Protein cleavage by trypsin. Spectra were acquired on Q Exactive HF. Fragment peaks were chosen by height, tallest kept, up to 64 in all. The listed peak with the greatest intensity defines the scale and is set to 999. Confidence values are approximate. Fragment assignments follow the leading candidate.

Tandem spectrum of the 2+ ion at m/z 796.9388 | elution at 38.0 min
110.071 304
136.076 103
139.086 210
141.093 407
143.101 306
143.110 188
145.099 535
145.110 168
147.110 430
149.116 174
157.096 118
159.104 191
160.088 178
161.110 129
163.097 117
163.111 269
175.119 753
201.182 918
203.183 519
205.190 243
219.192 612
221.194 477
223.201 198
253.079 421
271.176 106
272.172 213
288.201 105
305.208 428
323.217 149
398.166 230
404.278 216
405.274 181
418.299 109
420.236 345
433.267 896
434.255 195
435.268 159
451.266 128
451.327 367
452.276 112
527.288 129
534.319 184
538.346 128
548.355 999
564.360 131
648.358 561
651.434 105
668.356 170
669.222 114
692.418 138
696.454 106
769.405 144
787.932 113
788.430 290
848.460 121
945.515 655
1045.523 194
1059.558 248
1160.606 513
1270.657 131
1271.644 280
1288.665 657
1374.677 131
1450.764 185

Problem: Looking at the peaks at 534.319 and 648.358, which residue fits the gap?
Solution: The step is 114.039; asparagine (N) has residue mass 114.043 and matches it.

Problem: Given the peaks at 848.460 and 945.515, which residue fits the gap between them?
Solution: Spacing 97.055 -> proline (P), residue mass 97.053.

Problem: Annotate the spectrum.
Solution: y1 at 175.119, y2-NH3 at 271.176, y2 at 288.201, PGQD internal at 398.166, a1 at 405.274, b1 at 433.267, y3 at 435.268, b2 at 534.319, y4 at 548.355, b3 at 648.358, prec-H2O++ at 787.932, prec-NH3++ at 788.430, y7 at 848.460, y8 at 945.515, b7 at 1045.523, y9 at 1059.558, y10 at 1160.606

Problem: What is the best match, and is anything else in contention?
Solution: (itraq8)-QTNPGQDLFIR (0.99)

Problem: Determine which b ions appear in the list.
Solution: b1, b2, b3 and b7.

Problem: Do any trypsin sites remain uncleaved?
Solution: There are none.

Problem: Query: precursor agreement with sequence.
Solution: Since the calculated m/z is 796.9385, the error works out to +0.3 ppm.